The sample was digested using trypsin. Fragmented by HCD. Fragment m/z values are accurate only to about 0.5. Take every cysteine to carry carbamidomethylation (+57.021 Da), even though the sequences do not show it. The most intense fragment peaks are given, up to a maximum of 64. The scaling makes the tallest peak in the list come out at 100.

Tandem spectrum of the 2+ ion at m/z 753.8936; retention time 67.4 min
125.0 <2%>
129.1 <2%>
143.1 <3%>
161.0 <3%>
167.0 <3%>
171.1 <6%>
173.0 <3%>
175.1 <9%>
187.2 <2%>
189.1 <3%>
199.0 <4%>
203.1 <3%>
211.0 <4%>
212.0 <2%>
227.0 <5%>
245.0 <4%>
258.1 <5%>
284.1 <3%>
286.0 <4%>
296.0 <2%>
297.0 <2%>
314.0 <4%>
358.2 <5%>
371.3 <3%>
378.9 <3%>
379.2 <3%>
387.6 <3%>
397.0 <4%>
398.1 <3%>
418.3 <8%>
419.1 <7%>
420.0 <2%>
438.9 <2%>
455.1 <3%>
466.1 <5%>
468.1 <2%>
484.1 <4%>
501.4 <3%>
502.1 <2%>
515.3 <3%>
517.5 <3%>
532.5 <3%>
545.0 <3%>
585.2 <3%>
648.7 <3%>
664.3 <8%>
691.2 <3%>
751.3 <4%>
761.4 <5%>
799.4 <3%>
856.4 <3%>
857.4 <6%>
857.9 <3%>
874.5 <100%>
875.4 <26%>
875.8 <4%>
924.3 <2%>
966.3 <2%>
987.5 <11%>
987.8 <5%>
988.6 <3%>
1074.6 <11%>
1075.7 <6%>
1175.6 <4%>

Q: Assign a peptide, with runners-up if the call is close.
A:
1) EDSTSLPLFVGSVR, almost certain, 99%

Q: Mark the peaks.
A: 175.1 y1 | 418.3 y4 | 664.3 y6 | 874.5 y8 | 987.5 y9 | 1074.6 y10 | 1175.6 y11 | 245.0 b2 | 227.0 b2-H2O | 314.0 b3-H2O | 875.4 y8 13C | 1075.7 y10 13C

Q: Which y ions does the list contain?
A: y1, y4, y6, y8, y9, y10 and y11.

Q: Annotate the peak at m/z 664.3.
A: m/z 664.3 is y6: the last 6 residues (FVGSVR), charge 1+.

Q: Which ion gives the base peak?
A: The signal at m/z 874.5 corresponds to y8, namely the last 8 residues (PLFVGSVR), charge 1+.